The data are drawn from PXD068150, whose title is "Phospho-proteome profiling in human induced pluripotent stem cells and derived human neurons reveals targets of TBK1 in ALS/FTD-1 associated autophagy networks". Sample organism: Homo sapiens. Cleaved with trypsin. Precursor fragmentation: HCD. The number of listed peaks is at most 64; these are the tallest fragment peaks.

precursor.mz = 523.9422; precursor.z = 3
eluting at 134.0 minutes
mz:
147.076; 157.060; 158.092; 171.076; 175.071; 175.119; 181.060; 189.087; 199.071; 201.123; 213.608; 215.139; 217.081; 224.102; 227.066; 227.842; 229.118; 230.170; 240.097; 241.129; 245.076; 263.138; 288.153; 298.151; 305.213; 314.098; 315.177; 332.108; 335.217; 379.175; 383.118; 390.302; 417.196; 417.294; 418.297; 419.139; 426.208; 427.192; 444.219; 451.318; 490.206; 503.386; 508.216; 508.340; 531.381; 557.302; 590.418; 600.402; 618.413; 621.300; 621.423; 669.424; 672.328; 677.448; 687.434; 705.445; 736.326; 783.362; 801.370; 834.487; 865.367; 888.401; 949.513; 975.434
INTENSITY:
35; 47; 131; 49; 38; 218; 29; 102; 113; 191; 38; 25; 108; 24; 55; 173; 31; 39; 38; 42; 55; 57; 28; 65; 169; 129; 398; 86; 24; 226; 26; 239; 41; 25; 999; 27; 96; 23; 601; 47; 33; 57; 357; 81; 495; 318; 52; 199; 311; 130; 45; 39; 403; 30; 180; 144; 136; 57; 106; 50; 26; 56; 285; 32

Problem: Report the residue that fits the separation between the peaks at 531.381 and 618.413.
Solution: They sit 87.032 apart, and that matches serine (S) (residue mass 87.032).

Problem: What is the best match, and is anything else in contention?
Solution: [TMTpro]-LLSSEDIEGM[Oxidation]R
Confidence: 0.99

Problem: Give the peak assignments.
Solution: 175.12 is y1; 379.18 is y3; 508.22 is y4; 621.30 is y5; 736.33 is y6; 865.37 is y7; 418.30 is b1; 531.38 is b2; 618.41 is b3; 705.45 is b4; 834.49 is b5; 949.51 is b6; 158.09 is y1-NH3; 315.18 is y3-CH4SO; 444.22 is y4-CH4SO; 490.21 is y4-H2O; 557.30 is y5-CH4SO; 672.33 is y6-CH4SO; 801.37 is y7-CH4SO; 888.40 is y8-CH4SO; 975.43 is y9-CH4SO; 600.40 is b3-H2O; 687.43 is b4-H2O; 390.30 is a1; 503.39 is a2; 590.42 is a3; 677.45 is a4; 147.08 is internal-SS-CO; 157.06 is internal-SS-H2O; 175.07 is internal-SS; 189.09 is internal-SE-CO; 199.07 is internal-SE-H2O; 201.12 is internal-LS; 217.08 is internal-SE; 227.07 is internal-ED-H2O; 229.12 is internal-DI; 245.08 is internal-ED; 288.15 is internal-LSS; 314.10 is internal-SED-H2O; 332.11 is internal-SED; 417.20 is internal-LSSE; 419.14 is internal-SSED; 305.21 is tag ion

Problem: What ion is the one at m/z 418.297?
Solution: Peak m/z 418.297 -> b1: the first residue (L), charge 1+.